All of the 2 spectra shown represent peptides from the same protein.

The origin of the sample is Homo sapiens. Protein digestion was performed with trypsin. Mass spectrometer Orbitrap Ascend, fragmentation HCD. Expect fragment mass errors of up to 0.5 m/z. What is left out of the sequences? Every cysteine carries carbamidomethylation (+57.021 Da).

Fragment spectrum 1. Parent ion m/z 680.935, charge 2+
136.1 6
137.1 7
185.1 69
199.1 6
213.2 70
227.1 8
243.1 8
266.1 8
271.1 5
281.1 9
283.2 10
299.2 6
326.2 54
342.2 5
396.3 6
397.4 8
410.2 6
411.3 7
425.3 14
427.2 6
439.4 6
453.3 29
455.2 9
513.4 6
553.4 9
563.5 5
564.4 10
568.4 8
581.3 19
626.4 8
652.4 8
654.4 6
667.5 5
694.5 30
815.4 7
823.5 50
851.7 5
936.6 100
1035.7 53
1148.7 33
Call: VLLVLELQGLQK[+8.0142]
Certainty: secure, 99%
Fragment assignments:
  936.6 y8
  213.2 b2
  185.1 a2
  326.2 b3
  1035.7 y9
  823.5 y7
  1148.7 y10
  694.5 y6
  453.3 y4
  581.3 y5
  425.3 b4
  283.2 y2
  564.4 y5-17
  397.4 a4
  266.1 y2-17
  137.1 y1-18
  396.3 y3
  563.5 y5-18
  667.5 b6

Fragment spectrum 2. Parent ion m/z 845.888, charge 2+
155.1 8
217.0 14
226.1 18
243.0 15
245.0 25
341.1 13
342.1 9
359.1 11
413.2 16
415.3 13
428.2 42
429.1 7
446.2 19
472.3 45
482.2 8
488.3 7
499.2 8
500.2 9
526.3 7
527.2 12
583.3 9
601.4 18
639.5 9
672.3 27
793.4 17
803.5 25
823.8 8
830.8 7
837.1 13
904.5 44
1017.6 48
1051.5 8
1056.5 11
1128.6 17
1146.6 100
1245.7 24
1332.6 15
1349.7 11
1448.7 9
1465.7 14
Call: DENSVELTMAEGPYK[+8.0142]
Certainty: secure, 99%
Fragment assignments:
  1146.6 y10
  1017.6 y9
  472.3 y4
  904.5 y8
  428.2 b4-18
  672.3 y6
  803.5 y7
  245.0 b2
  1245.7 y11
  446.2 b4
  601.4 y5
  1128.6 y10-18
  1332.6 y12
  217.0 a2
  837.1 parent-18^2
  341.1 b3-18
  415.3 y3
  527.2 b5-18
  359.1 b3
  583.3 y5-18
  155.1 y1

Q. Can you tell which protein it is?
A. Neutral alpha-glucosidase AB (GANAB, Q14697).

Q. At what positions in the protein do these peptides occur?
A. VLLVLELQGLQK (85-96), DENSVELTMAEGPYK (134-148).

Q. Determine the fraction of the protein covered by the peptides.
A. Sequence coverage is 3% (27 of 944 residues).